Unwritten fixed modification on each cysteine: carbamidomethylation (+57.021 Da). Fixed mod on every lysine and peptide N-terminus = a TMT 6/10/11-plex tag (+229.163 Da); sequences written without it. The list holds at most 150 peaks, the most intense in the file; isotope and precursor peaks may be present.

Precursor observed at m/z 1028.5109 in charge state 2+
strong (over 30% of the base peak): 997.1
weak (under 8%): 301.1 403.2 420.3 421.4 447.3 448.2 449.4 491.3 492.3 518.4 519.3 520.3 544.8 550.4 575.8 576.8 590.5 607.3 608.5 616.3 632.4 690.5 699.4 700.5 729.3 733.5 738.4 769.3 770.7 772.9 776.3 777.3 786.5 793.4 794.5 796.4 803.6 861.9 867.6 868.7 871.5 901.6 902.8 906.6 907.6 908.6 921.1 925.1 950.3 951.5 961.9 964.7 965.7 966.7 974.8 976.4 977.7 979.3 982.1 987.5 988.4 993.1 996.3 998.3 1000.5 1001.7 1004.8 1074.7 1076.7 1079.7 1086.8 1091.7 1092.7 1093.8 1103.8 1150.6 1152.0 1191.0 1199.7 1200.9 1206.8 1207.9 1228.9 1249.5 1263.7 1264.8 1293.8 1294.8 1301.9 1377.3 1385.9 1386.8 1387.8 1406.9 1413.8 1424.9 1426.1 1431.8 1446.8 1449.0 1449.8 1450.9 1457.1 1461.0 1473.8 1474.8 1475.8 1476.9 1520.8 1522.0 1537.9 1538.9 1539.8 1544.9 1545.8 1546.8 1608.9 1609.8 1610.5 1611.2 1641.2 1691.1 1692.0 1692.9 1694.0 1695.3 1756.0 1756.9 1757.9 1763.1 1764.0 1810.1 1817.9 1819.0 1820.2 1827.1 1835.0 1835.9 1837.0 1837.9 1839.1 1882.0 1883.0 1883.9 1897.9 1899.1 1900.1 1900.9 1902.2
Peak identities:
1091.7 y9
1537.9 y13
448.2 b2
519.3 b3
449.4 b2 iso1
520.3 b3 iso1
1092.7 y9 iso1
1538.9 y13 iso1
Top hit: AFAPM(+15.99)SDNALWGFVER
ID confidence: 90%
Could also be: none
Modified residues: oxidation on M5; Monoisotopic mass: 2055.0087 Da; Precursor mass error: -0.7 ppm; Explained intensity: 12%; Bonds covered: 3 of 15; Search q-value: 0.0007; Protein match: Uncharacterized protein (PECAL_2P14560, A0A8J2S9P3); Protein positions: 98-113; Taxon: Pelagomonas calceolata; Neutral mass: 2055.007 Da; Stretches of unproven order: A1-F2, P4-D7, N8-R16

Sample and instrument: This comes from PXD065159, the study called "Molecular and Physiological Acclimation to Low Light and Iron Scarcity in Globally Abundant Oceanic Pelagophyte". Taxonomy: Pelagomonas calceolata. Cell pellets lysed, proteins reduced, alkylated, trypsin digested, C18 desalted, TMT10plex labelled with pooled reference channels, five sets fractionated by high-pH C18 and analysed on an LTQ Orbitrap Velos. Sample conditions: strain: CCMP1756; material: cells; medium: Aquil synthetic seawater; mixed conditions: iron replete, deplete and resupply at high and low light, day and night, plus pooled reference; fraction: 3. Proteolytic enzyme: trypsin. Spectra from LTQ Orbitrap Velos, fragmentation method CID. Fragment m/z values are accurate only to about 0.5.